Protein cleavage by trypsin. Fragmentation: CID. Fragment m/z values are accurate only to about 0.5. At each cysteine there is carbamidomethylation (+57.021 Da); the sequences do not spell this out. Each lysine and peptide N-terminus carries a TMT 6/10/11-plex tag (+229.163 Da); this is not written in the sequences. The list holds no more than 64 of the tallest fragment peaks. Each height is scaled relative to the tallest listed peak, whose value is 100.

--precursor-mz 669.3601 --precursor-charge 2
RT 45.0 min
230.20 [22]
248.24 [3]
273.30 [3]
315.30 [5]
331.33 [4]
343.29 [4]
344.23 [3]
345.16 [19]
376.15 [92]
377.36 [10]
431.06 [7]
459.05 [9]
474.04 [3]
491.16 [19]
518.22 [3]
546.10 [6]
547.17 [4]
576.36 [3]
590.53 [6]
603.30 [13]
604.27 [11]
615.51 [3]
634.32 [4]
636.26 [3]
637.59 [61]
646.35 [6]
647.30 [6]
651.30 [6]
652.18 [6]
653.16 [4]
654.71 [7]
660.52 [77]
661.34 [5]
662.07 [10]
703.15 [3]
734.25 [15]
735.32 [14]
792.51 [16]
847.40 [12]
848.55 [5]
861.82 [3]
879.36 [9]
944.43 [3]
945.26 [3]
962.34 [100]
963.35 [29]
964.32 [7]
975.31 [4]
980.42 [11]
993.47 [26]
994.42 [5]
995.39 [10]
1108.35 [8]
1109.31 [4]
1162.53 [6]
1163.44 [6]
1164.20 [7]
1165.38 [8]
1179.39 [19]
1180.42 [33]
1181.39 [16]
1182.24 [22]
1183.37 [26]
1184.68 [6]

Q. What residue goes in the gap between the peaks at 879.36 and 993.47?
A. The interval measures 114.11 and matches asparagine (N), residue mass 114.04.

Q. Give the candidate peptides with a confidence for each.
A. DNSGMIDK (prob. 0.99)

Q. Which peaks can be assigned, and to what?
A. 376.15 (y1 +K), 491.16 (y2 +D), 604.27 (y3 +I), 735.32 (y4 +M), 792.51 (y5 +G), 879.36 (y6 +S), 993.47 (y7 +N), 345.16 (b1 +D), 459.05 (b2 +N), 546.10 (b3 +S), 603.30 (b4 +G), 734.25 (b5 +M), 847.40 (b6 +I), 962.34 (b7 +D), 944.43 (b7-H2O), 518.22 (a3), 660.52 (precursor-H2O^2), 848.55 (b6+i), 963.35 (b7+i), 994.42 (y7+i)

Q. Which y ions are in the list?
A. y1, y2, y3, y4, y5, y6 and y7.

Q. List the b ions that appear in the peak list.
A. b1, b2, b3, b4, b5, b6 and b7.

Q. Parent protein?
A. Programmed cell death protein 6 (PDCD6, O75340, Homo sapiens), residues 105 to 112 (other genes whose proteins hold it: 1).